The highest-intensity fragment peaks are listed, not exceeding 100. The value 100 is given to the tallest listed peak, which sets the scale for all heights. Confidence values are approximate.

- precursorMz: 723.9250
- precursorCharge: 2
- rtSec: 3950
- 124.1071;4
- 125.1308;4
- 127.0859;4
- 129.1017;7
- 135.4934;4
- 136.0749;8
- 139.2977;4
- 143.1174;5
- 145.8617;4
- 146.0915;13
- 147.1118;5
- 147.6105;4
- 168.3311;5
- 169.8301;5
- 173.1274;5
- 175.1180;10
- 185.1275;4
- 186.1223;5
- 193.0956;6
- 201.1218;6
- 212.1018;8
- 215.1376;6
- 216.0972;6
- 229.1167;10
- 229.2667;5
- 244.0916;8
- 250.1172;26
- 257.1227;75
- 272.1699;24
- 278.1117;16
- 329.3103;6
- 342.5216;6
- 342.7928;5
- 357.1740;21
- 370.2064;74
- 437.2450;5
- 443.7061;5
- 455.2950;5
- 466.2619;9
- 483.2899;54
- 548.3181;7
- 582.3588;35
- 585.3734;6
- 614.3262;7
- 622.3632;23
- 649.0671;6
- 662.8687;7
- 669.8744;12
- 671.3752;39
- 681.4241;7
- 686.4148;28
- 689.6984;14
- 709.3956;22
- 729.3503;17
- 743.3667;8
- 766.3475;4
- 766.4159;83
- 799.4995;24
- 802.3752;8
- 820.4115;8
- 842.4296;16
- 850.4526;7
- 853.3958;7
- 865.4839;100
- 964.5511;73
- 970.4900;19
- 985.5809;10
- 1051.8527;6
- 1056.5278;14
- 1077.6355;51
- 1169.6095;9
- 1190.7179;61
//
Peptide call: (+57.02)-AQLLVVGSPGPVPR
P(correct): 70%
Competing matches: something else (30%)
Peak assignments: 175.1180 (y1), 257.1227 (b2), 272.1699 (y2), 370.2064 (b3), 455.2950 (a4), 466.2619 (b4-NH3), 483.2899 (b4), 582.3588 (b5), 622.3632 (y6), 681.4241 (b6), 709.3956 (y7), 766.4159 (y8), 865.4839 (y9), 964.5511 (y10), 1077.6355 (y11), 1190.7179 (y12)

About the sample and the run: The sample is from Homo sapiens. The protein sample was treated with trypsin for digestion. Data were collected with HCD fragmentation on Orbitrap Fusion Lumos.